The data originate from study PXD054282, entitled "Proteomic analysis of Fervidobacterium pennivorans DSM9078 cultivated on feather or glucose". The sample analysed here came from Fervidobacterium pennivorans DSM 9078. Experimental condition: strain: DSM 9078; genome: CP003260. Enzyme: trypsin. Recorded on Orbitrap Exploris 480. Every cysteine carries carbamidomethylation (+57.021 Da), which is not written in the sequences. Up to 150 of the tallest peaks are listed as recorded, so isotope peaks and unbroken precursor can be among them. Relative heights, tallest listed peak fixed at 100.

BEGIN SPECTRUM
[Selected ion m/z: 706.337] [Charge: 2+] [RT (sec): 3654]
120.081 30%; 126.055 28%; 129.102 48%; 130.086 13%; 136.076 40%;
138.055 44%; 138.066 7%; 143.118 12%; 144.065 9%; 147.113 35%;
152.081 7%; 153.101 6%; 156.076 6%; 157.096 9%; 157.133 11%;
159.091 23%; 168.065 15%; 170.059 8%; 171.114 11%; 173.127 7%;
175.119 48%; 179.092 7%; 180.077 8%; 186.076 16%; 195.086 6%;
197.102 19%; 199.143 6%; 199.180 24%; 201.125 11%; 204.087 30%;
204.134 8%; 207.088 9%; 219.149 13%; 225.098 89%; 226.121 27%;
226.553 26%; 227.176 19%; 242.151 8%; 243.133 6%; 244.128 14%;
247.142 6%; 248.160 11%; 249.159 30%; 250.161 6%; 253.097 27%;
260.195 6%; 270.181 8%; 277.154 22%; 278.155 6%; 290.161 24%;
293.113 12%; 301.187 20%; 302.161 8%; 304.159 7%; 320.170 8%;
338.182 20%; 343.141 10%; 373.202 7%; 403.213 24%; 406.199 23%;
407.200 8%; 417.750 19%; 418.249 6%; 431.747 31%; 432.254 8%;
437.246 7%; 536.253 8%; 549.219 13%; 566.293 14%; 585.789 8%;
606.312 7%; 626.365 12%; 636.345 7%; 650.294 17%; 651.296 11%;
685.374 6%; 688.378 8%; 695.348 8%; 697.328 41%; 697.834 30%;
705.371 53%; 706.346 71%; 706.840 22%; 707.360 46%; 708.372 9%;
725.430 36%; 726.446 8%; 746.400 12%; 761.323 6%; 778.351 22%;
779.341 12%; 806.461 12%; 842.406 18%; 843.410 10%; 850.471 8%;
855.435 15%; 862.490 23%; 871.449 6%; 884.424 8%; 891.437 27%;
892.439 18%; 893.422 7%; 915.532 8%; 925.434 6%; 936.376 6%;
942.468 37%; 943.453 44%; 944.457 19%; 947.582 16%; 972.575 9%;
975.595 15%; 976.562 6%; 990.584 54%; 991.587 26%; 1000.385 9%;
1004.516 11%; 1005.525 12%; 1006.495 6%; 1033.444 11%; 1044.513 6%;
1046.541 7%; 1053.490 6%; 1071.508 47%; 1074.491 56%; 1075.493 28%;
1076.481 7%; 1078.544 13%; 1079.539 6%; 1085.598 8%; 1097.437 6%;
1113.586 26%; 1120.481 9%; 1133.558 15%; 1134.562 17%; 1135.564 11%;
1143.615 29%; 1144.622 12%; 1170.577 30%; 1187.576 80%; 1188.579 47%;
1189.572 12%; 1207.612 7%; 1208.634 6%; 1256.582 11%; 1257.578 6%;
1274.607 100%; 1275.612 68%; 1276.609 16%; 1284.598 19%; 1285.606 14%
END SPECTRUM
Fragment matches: 175.119 y1 +R; 437.246 y3 +YV; 566.293 y4 +E; 842.406 y6 +FE; 943.453 y7 +T; 1074.491 y8 +M; 1187.576 y9 +L; 1274.607 y10 +S; 225.098 b2 +HS; 338.182 b3 +L; 925.434 y7-H2O; 207.088 b2-H2O; 320.170 b3-H2O; 1120.481 b9-H2O; 197.102 a2; 697.328 prec-H2O²⁺; 120.081 Imm-F; 136.076 Imm-Y; 697.834 prec-H2O²⁺ M+1; 843.410 y6 M+1; 944.457 y7 M+1; 1075.493 y8 M+1; 1188.579 y9 M+1; 1189.572 y9 M+2; 1275.612 y10 M+1; 1276.609 y10 M+2
Call: HSLMTFEEYVR
Assignment confidence: high
Mods: none
Molecular formula: C63H94N16O19S
Theoretical neutral mass: 1410.6602 Da
Bonds covered: 8 of 10
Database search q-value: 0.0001
Organism: Fervidobacterium pennivorans
Measured neutral mass: 1410.659 Da
Likely interfering peptide: IYEIIQGETMGR (2+), giving 277.154 b2; 406.199 b3; 650.294 y6; 778.351 y7; 891.437 y8; 1004.516 y9; 1133.558 y10